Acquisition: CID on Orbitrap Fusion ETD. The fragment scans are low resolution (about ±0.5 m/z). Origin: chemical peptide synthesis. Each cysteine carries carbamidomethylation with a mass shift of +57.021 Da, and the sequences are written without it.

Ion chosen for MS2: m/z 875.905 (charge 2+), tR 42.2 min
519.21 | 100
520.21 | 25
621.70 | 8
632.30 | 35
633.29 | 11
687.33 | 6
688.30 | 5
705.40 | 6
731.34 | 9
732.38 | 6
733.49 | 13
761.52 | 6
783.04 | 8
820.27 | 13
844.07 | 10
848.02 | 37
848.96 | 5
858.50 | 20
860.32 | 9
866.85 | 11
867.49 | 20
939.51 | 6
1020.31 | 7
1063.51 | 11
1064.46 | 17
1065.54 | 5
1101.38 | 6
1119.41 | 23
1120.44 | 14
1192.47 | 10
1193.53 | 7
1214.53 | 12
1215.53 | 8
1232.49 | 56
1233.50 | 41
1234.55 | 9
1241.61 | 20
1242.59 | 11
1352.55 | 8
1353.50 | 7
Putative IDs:
1. VWLCGGSMEVLPCSR, 0.99
Mods: only the fixed ones | Formula: C74H119N21O22S3 | Theoretical neutral mass: 1749.8001 Da | Matched intensity: 63% | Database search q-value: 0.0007 | Precursor neutral mass: 1749.795 Da | Residues the ladder does not order: V1-W2, G5-M8, P12-R15
Assigned peaks: y4 at 519.21; y4 isotope at 520.21; y5 at 632.30; y5 isotope at 633.29; y6 at 731.34; y13++ at 733.49; y7 at 860.32; precursor-H2O++ at 866.85; b9 at 1020.31; b10-H2O at 1101.38; b10 at 1119.41; b10 isotope at 1120.44; y11 at 1192.47; y11 isotope at 1193.53; b11-H2O at 1214.53; b11 at 1232.49; b11 isotope at 1233.50; y12 at 1352.55; y12 isotope at 1353.50